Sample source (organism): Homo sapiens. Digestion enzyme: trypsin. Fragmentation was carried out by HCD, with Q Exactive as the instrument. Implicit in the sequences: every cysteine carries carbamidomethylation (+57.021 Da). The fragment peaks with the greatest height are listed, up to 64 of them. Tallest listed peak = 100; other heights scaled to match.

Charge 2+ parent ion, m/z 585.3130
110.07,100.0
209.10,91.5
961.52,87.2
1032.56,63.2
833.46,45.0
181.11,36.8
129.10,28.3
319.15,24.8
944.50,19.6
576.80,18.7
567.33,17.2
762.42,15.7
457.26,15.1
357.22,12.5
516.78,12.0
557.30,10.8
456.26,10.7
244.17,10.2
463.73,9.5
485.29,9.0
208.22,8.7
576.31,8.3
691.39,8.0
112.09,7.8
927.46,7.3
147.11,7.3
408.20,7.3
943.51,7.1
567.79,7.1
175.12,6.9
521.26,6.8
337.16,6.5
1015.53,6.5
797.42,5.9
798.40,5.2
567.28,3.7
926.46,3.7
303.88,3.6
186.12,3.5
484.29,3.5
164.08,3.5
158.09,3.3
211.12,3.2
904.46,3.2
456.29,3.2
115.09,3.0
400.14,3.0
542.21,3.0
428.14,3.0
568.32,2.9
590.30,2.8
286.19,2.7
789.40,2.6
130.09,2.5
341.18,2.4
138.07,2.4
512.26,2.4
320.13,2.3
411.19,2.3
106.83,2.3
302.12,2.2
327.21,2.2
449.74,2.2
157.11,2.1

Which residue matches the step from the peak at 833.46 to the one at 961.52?
The observed gap, 128.06, agrees with the residue mass of glutamine (Q), 128.06.

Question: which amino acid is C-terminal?
K, that is, lysine.

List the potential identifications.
{"HAQAAYRQPK": "high, 99%"}

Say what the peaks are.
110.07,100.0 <immonium H>
209.10,91.5 <b2>
961.52,87.2 <y8>
1032.56,63.2 <y9>
833.46,45.0 <y7>
181.11,36.8 <a2>
129.10,28.3 <y1-18>
319.15,24.8 <b3-18>
944.50,19.6 <y8-17>
576.80,18.7 <precursor-17(2+)>
567.33,17.2 <unassigned>
762.42,15.7 <y6>
457.26,15.1 <unassigned>
357.22,12.5 <unassigned>
516.78,12.0 <y9(2+)>
557.30,10.8 <unassigned>
456.26,10.7 <unassigned>
244.17,10.2 <y2>
463.73,9.5 <b8(2+)>
485.29,9.0 <unassigned>
208.22,8.7 <unassigned>
576.31,8.3 <precursor-18(2+)>
691.39,8.0 <y5>
112.09,7.8 <immonium R-17>
927.46,7.3 <unassigned>
147.11,7.3 <y1>
408.20,7.3 <b4>
943.51,7.1 <unassigned>
567.79,7.1 <unassigned>
175.12,6.9 <unassigned>
521.26,6.8 <unassigned>
337.16,6.5 <b3>
1015.53,6.5 <y9-17>
797.42,5.9 <unassigned>
798.40,5.2 <b7>
567.28,3.7 <unassigned>
926.46,3.7 <b8>
303.88,3.6 <unassigned>
186.12,3.5 <unassigned>
484.29,3.5 <unassigned>
164.08,3.5 <unassigned>
158.09,3.3 <unassigned>
211.12,3.2 <unassigned>
904.46,3.2 <unassigned>
456.29,3.2 <unassigned>
115.09,3.0 <unassigned>
400.14,3.0 <unassigned>
542.21,3.0 <unassigned>
428.14,3.0 <unassigned>
568.32,2.9 <unassigned>
590.30,2.8 <unassigned>
286.19,2.7 <unassigned>
789.40,2.6 <unassigned>
130.09,2.5 <y1-17>
341.18,2.4 <unassigned>
138.07,2.4 <unassigned>
512.26,2.4 <b9(2+)>
320.13,2.3 <b3-17>
411.19,2.3 <unassigned>
106.83,2.3 <unassigned>
302.12,2.2 <unassigned>
327.21,2.2 <unassigned>
449.74,2.2 <unassigned>
157.11,2.1 <unassigned>

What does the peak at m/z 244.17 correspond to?
That's y2 at m/z 244.17, in other words the last 2 residues (PK), charge 1+.